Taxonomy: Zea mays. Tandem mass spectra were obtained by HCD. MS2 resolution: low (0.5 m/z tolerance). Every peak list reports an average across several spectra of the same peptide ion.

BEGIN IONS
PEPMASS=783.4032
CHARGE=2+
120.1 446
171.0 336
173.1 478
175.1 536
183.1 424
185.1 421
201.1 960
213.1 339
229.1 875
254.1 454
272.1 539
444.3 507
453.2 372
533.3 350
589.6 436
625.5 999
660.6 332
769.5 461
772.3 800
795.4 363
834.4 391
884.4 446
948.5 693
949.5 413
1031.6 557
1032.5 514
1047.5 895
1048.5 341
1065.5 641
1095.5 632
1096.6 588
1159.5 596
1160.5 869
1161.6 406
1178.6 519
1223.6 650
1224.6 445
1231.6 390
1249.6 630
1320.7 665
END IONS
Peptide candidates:
  LGTAGAFDLM[Oxidation]EGLVR (99%)
Modified residues: oxidation on M10 | Formula: C68H112N18O22S | Matched intensity: 28% | Backbone bonds with an ion: 7 of 14 | Residues the ladder does not order: L1-G2, G5-A6, D8-E11, G12-V14
Fragment annotation: {"y1+": 175.1, "y4+": 444.3, "y8+": 948.5, "y9+": 1095.5, "y11+": 1223.6, "b2+": 171.0, "b3+": 272.1, "b3-H2O+": 254.1, "b6-H2O+": 453.2, "Imm-F": 120.1, "y8+ iso1": 949.5, "y11+ iso1": 1224.6}